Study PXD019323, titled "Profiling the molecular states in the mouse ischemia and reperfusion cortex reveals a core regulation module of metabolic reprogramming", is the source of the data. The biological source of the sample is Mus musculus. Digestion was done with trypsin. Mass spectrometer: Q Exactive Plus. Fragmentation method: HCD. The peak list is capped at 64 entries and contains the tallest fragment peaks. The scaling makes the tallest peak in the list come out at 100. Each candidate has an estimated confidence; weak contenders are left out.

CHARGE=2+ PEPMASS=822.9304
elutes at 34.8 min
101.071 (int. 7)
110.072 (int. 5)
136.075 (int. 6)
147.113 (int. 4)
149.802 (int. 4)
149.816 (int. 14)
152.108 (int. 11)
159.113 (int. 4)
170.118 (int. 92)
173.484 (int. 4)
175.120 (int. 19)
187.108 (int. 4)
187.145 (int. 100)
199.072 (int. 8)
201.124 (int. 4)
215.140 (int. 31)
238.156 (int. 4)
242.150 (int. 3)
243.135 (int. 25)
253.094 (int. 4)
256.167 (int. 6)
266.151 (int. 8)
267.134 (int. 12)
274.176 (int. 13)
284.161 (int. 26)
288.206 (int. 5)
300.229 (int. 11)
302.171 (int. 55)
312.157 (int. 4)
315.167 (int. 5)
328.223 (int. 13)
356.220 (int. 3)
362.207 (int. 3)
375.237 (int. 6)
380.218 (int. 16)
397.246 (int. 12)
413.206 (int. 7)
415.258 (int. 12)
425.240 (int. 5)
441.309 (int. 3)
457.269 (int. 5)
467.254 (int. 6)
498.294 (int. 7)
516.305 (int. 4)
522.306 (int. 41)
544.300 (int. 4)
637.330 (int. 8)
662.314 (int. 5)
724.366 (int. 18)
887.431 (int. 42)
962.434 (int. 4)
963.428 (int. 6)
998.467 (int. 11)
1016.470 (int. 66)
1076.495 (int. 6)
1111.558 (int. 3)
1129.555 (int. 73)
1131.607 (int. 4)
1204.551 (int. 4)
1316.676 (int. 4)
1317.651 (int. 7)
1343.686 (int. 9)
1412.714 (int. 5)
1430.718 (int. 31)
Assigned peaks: 175.120: y1 +R | 288.206: y2 +I | 375.237: y3 +S | 522.306: y4 +F | 637.330: y5 +D | 724.366: y6 +S | 887.431: y7 +Y | 1016.470: y8 +E | 1129.555: y9 +L | 1343.686: y10 +K[+86.0368] | 1430.718: y11 +S | 215.140: b2 +TI | 302.171: b3 +S | 516.305: b4 +K[+86.0368] | 998.467: y8-H2O | 1111.558: y9-H2O | 1412.714: y11-H2O | 284.161: b3-H2O | 498.294: b4-H2O | 187.145: a2 | 274.176: a3 | 201.124: int. IS | 243.135: int. LE | 300.229: int. K[+86.0368]L-CO | 328.223: int. K[+86.0368]L | 397.246: int. ISK[+86.0368]-H2O | 415.258: int. ISK[+86.0368] | 457.269: int. K[+86.0368]LE | 544.300: int. SK[+86.0368]LE | 136.075: immonium Y
Possible identities:
- TISK[+86.0368]LEYSDFSIR [probable, 90%]
Modifications: hydroxyisobutyrylation on K4 | Precursor mass error: +3.4 ppm | Explained intensity: 70% | Cleavages seen: 11 of 12 | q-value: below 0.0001 | Residues the ladder does not order: T1-I2